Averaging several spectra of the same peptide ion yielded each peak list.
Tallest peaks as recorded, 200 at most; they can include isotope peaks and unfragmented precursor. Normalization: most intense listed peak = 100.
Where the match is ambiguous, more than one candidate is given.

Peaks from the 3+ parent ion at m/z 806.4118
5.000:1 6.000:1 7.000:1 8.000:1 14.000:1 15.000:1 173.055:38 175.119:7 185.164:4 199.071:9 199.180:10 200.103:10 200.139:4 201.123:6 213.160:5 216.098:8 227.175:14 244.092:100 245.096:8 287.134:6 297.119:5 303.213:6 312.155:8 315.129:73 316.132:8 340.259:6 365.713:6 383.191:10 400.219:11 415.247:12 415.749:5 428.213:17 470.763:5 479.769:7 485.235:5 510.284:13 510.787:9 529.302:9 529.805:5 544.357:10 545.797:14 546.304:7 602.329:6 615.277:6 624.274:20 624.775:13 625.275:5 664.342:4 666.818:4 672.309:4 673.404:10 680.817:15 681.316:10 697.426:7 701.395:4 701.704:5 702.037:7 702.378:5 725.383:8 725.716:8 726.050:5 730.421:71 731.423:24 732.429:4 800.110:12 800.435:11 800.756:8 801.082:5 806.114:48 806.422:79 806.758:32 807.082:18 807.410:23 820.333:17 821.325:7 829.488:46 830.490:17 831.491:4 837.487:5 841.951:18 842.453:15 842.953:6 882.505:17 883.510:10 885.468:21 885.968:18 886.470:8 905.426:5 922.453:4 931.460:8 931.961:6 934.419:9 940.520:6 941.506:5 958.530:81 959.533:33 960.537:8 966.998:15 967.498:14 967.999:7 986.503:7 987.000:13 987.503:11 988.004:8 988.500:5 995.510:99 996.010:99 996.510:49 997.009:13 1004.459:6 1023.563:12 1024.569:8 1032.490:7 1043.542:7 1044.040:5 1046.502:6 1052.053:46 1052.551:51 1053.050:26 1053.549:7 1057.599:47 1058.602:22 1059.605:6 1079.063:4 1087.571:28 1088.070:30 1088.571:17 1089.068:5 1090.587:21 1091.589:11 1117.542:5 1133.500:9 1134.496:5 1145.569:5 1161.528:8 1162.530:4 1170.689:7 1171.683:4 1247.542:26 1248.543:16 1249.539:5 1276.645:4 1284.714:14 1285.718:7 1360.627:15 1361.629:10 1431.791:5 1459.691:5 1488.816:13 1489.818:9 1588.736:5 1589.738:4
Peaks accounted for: 244.092 is b3 | 995.510 is y17^2 | 996.010 is y17^2 13C | 958.530 is y8 | 806.422 is parent^3 | 315.129 is b4 | 730.421 is y6 | 1052.551 is y18^2 13C | 996.510 is y17^2 13C2 | 1057.599 is y9 | 829.488 is y7 | 1052.053 is y18^2 | 173.055 is b2 | 959.533 is y8 13C | 806.758 is parent^3 13C | 1088.070 is y19^2 13C | 1087.571 is y19^2 | 1247.542 is b12 | 1053.050 is y18^2 13C2 | 731.423 is y6 13C | 807.410 is parent^3 13C3 | 1058.602 is y9 13C | 885.468 is y15^2 | 624.274 is b12^2 | 841.951 is y14^2 | 807.082 is parent^3 13C2 | 885.968 is y15^2 13C | 830.490 is y7 13C | 428.213 is b5 | 1088.571 is y19^2 13C2 | 1248.543 is b12 13C | 1360.627 is b13 | 842.453 is y14^2 13C | 966.998 is y16^2 | 680.817 is b13^2 | 967.498 is y16^2 13C | 1284.714 is y11 | 1488.816 is y13 | 997.009 is y17^2 13C3 | 624.775 is b12^2 13C | 987.000 is y17-NH3^2 | 415.247 is y7^2 | 987.503 is y17-NH3^2 13C | 400.219 is a5 | 544.357 is y4 | 681.316 is b13^2 13C | 200.103 is internal GAA | 1361.629 is b13 13C | 673.404 is y5 | 1489.818 is y13 13C | 529.302 is y9^2 | 1133.500 is b11 | 886.470 is y15^2 13C2 | 988.004 is y17-NH3^2 13C2 | 245.096 is b3 13C | 316.132 is b4 13C | 216.098 is a3 | 725.383 is y19^3 | 960.537 is y8 13C2 | 725.716 is y19^3 13C | 1285.718 is y11 13C | 967.999 is y16^2 13C2 | 1043.542 is y18-NH3^2 | 1053.549 is y18^2 13C3 | 479.769 is y8^2 | 986.503 is y17-H2O^2 | 1170.689 is y10 | 1059.605 is y9 13C2 | 365.713 is y6^2 | 940.520 is y8-H2O | 842.953 is y14^2 13C2 | 287.134 is a4 | 303.213 is y2 | 988.500 is y17-NH3^2 13C3 | 1044.040 is y18-NH3^2 13C | 726.050 is y19^3 13C2 | 1249.539 is b12 13C2 | 1134.496 is b11 13C | 1588.736 is b15 | 941.506 is y8-NH3 | 297.119 is b4-H2O | 485.235 is b6 | 1089.068 is y19^2 13C3 | 529.805 is y9^2 13C | 1459.691 is b14 | 470.763 is y8-H2O^2 | 415.749 is y7^2 13C | 1431.791 is y12 | 625.275 is b12^2 13C2 | 213.160 is internal IV | 1589.738 is b15 13C | 1171.683 is y10 13C | 732.429 is y6 13C2 | 1079.063 is y19-NH3^2 | 200.139 is y3-NH3^2 | 185.164 is internal IV-CO | 672.309 is b13-NH3^2 | 831.491 is y7 13C2
Possible peptides:
  DGAALGYSH(cam)GFNIVEVGEQIRK	firm, 99%
Formula: C106H165N31O34
Monoisotopic mass: 2416.2135 Da
Intensity explained: 81%
Cleavages seen: 18 of 21
From protein: Ketol-acid reductoisomerase (NADP(+)) (ilvC, P05793)

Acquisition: In terms of species, the sample is from Escherichia coli. Fragmentation | HCD.